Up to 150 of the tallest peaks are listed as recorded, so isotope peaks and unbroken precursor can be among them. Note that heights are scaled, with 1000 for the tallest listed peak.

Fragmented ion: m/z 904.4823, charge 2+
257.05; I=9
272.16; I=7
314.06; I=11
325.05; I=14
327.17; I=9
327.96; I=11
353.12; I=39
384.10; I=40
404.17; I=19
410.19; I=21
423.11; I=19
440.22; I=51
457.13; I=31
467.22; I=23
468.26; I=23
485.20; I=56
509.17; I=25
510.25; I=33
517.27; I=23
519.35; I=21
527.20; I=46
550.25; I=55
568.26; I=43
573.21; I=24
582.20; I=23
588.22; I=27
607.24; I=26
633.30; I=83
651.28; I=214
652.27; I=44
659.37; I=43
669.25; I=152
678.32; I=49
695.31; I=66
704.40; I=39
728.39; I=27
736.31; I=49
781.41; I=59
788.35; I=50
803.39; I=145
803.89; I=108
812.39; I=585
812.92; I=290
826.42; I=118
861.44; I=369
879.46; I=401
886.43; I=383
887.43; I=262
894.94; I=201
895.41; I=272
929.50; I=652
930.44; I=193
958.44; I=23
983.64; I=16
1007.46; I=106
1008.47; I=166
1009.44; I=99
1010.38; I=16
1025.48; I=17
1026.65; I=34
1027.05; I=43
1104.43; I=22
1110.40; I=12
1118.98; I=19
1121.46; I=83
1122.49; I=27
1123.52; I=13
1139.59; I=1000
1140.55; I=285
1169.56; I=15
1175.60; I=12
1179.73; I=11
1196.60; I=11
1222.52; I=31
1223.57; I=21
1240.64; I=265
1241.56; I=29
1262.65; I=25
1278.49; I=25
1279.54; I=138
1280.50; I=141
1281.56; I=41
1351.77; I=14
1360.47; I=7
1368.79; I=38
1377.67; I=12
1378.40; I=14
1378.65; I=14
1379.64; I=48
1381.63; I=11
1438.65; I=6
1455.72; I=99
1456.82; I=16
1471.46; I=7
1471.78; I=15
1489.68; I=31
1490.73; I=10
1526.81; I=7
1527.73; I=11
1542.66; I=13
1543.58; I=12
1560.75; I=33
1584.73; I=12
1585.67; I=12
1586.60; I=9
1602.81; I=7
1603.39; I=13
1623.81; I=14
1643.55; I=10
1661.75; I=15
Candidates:
* PSPASQTPIPGAANSLATK [confident, 99%]
Mods: none
Formula: C78H130N22O27
Matched intensity: 59%
Backbone bonds with an ion: 11 of 18
Protein match: Oxidoreductase (BAE27_02960, A0A1E7YQ50)
Protein positions: 2-20
Precursor neutral mass: 1806.950 Da
Stretches of unproven order: P1-S2, P3-A4, P8-I9, P10-A12, S15-L16, T18-K19
Peak assignments:
y12	1139.59
y10	929.50
y17^2+	812.39
b9	879.46
b9-H2O	861.44
y12 isotope	1140.55
parent-H2O^2+	895.41
y13	1240.64
b7-H2O	651.28
y10 isotope	930.44
b7	669.25
y17-H2O^2+	803.39
y15	1455.72
y6	633.30
b6-H2O	550.25
b5	440.22
b6	568.26
y7	704.40
b4	353.12
y14	1368.79
b17	1560.75
b16	1489.68
y13 isotope	1241.56
y15^2+	728.39
b10-H2O	958.44
b12	1104.43
y5	519.35
y15 isotope	1456.82
b13	1175.60
b16 isotope	1490.73

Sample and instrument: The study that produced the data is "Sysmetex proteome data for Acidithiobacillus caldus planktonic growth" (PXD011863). The origin of the sample is Acidithiobacillus caldus. Peptides were produced with trypsin as the protease. The experiment used LTQ Orbitrap Elite as its mass spectrometer. MS2 resolution: low (0.5 m/z tolerance).